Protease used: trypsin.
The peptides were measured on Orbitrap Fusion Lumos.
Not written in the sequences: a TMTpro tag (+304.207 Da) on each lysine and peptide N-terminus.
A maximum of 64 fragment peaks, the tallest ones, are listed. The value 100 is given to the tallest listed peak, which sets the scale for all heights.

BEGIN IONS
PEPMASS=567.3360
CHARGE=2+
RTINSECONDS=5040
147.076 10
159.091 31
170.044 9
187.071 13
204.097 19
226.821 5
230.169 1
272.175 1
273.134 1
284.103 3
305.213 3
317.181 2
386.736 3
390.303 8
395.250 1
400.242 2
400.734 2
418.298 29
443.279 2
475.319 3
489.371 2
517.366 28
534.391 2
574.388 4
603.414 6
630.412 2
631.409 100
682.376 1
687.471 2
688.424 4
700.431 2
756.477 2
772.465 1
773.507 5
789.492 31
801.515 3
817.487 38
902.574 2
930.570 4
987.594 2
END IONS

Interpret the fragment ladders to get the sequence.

For precursor m/z 567.3360 and charge 2+: neutral mass 1132.657 Da.

Take water plus a proton (19.018) as the start and read the y series from the C-terminus:
y1 147.076: +128.058 = Q
y2 204.097: +57.021 = G
y3 317.181: +113.084 = L/I
From the last y ion up to MH+: 816.48 = an open gap

b fragments, read from the N-terminus, starting with one proton (1.007):
b1 418.298: +417.291 = L/I with the terminal +304.21
b2 517.366: +99.068 = V
b3 631.409: +114.043 = N
b4 817.487: +186.078 = W
b5 930.570: +113.083 = L/I
b6 987.594: +57.024 = G
The gap from the last b ion to the whole peptide (MH+, less water) is 128.06, which corresponds to Q

Peptide match LVNWIGQ; calc. mass 1132.657 Da. Caveat: nothing in these steps tells L from I.

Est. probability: 99%
Peaks accounted for:
| m/z | ion |
|---|---|
| 631.409 | b3 |
| 817.487 | b4 |
| 789.492 | a4 |
| 159.091 | imm(W) |
| 418.298 | b1 |
| 517.366 | b2 |
| 204.097 | y2 |
| 187.071 | y2-NH3 |
| 147.076 | y1 |
| 390.303 | a1 |
| 603.414 | a3 |
| 930.570 | b5 |
| 305.213 | whole tag |
| 489.371 | a2 |
| 902.574 | a5 |
| 317.181 | y3 |
| 987.594 | b6 |